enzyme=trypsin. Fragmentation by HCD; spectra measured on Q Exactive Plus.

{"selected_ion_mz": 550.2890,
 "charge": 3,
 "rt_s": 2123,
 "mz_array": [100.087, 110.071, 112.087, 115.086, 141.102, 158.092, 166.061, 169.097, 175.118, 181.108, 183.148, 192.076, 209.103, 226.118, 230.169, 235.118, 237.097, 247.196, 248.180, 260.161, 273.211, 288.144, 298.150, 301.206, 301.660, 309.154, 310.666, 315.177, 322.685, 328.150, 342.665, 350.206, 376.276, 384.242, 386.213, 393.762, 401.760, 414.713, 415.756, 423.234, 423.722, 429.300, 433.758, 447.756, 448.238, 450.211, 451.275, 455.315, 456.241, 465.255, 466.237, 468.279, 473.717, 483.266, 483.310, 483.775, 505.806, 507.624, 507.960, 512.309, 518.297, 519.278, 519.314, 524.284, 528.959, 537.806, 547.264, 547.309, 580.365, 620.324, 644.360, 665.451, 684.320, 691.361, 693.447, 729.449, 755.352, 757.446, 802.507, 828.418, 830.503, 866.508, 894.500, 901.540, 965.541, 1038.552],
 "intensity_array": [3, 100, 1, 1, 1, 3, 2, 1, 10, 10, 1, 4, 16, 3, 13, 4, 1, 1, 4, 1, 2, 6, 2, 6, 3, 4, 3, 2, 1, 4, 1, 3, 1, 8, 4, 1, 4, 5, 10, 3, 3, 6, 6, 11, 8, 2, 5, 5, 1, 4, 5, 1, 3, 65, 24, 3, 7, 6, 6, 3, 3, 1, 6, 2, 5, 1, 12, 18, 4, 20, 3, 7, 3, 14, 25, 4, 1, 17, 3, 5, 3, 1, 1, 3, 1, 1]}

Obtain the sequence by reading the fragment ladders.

Precursor m/z = 550.2890, charge = 3+, neutral mass = 1647.845 Da.

y series (read from the C-terminus; start 19.018, water plus a proton):
y1 175.118: +156.100 = R
y? 450.211: +275.093 = maybe M(+15.99) + Q; order not shown
y? 547.264: +97.053 = P
y? 684.320: +137.056 = H
y? 755.352: +71.032 = A
From the final y ion to the full peptide (MH+): 893.50 = residues not identified by this step

b series read N-terminus first; origin at a proton (1.007):
b1 301.206: +300.199 = A with the terminal +229.16
b2 448.238: +147.032 = M(+15.99)
b3 547.309: +99.071 = V
b4 644.360: +97.051 = P
b5 757.446: +113.086 = L/I
b6 894.500: +137.054 = H
b7 965.541: +71.041 = A

Partial sequence: [TMT6plex]-AM[Oxidation]VPLHAHP[gap 275.093]R. L stands for leucine or isoleucine, which have the same mass.

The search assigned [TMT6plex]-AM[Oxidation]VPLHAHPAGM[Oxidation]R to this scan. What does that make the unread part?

Gap 275.093 -> AGM[Oxidation] (275.094)
Calculated mass 1647.854 Da; observed 1647.845 Da.

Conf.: 99%
Marked peaks: y1 175.12, y4 450.21, y5 547.26, y6 684.32, y6(2+) 342.67, y7 755.35, b1 301.21, b2 448.24, b3 547.31, b4 644.36, b5 757.45, b6 894.50, b6(2+) 447.76, b7 965.54, y1-NH3 158.09, y3-CH4SO 315.18, y4-CH4SO 386.21, y5-CH4SO 483.27, y6-CH4SO 620.32, y6-CH4SO(2+) 310.67, y7-CH4SO 691.36, y8-CH4SO 828.42, y10-CH4SO 1038.55, b2-CH4SO 384.24, b3-CH4SO 483.31, b4-CH4SO 580.37, b5-CH4SO 693.45, b6-CH4SO 830.50, b7-CH4SO 901.54, a1 273.21, a3 519.31, a5 729.45, a6 866.51, precursor-CH4SO(3+) 528.96, internal PAG 226.12, imm(H) 110.07, imm(R-NH3) 112.09, cleaved tag 230.17